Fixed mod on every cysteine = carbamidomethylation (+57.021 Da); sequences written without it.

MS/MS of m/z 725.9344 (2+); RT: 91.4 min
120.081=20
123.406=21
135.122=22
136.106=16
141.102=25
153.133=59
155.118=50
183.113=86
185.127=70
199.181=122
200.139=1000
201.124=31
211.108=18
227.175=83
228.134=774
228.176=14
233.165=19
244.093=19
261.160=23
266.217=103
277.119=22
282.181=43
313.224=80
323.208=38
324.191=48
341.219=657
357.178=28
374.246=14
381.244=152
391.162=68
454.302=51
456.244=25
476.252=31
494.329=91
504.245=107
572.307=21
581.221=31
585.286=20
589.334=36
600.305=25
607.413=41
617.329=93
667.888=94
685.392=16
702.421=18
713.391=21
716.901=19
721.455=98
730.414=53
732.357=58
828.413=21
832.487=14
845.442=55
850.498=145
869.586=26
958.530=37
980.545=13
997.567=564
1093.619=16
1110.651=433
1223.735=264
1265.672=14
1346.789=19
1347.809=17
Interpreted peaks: 153.13 -> y1, 266.22 -> y2, 381.24 -> y3, 494.33 -> y4, 607.41 -> y5, 721.46 -> y6, 850.50 -> y7, 997.57 -> y8, 1110.65 -> y9, 1223.74 -> y10, 228.13 -> b2, 341.22 -> b3, 454.30 -> b4, 730.41 -> b6, 135.12 -> y1-H2O, 136.11 -> y1-NH3, 832.49 -> y7-H2O, 980.55 -> y8-NH3, 1093.62 -> y9-NH3, 211.11 -> b2-NH3, 323.21 -> b3-H2O, 324.19 -> b3-NH3, 713.39 -> b6-NH3, 200.14 -> a2, 313.22 -> a3, 702.42 -> a6, 199.18 -> internal LL-CO, 227.18 -> internal LL, 233.17 -> internal IF-CO, 244.09 -> internal EN, 261.16 -> internal IF, 277.12 -> internal FE, 357.18 -> internal ENL, 374.25 -> internal LIF, 391.16 -> internal FEN, 456.24 -> internal NLID, 504.25 -> internal IFEN, 120.08 -> F immonium, 228.18 -> internal LL M+1
Match: NLLIFENLIDLK[Label:13C(6)]
Assignment confidence: very high
Alternative assignments: none
Elemental formula: C62[13C]6H113N15O19
Calculated monoisotopic mass: 1449.8538 Da
Precursor mass error: +0.3 ppm
Matched intensity: 85%
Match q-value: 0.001
Source protein: DNA-dependent protein kinase catalytic subunit (PRKDC, P78527)
Order taken from the database: N1-L2

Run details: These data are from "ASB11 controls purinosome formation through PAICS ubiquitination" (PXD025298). The origin of the sample is Homo sapiens. The sample: material: kidney cells; treatment: proteasome inhibitor MG132; dose: 1 mM; time: 16 hours; medium: SILAC DMEM with 10% dialyzed fetal bovine serum; extract: K-ε-GG ubiquitin remnant peptide enrichment; method: SILAC (heavy Arg10/Lys6 vs light), Orbitrap Elite; silac mix: ASB11 overexpression (heavy) vs empty vector (light). Digestion of the proteins employed trypsin. Which fragmentation method? HCD.